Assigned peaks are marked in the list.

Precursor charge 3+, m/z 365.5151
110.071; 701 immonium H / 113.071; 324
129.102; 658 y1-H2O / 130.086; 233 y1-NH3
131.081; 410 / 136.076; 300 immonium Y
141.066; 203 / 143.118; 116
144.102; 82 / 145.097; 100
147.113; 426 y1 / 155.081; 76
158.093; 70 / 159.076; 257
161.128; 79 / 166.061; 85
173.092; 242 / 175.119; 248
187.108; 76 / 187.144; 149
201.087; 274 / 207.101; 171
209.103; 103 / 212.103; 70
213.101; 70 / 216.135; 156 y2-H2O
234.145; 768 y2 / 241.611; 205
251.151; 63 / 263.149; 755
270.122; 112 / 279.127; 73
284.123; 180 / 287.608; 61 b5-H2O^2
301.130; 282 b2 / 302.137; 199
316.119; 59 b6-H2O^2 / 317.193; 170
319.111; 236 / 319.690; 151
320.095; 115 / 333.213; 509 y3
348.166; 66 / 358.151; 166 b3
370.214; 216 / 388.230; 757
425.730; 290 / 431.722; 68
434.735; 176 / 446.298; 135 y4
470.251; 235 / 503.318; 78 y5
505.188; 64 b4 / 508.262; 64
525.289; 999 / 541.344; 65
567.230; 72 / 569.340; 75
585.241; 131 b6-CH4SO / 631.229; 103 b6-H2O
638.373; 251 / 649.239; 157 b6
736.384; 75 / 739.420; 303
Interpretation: YHGM[+15.9949]SGIVSK (99%)
PTMs: oxidation on M4
Elemental formula: C47H75N13O15S
Precursor error: +0.8 ppm
Organism: Dehalobacter restrictus
Observed mass: 1093.523 Da
Residues whose order the peaks leave open: Y1-H2

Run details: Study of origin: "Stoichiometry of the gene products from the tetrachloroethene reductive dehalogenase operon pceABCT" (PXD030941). The sample was obtained from Dehalobacter restrictus. Digestion enzyme: trypsin. Recorded with HCD fragmentation (instrument: Orbitrap Exploris 480).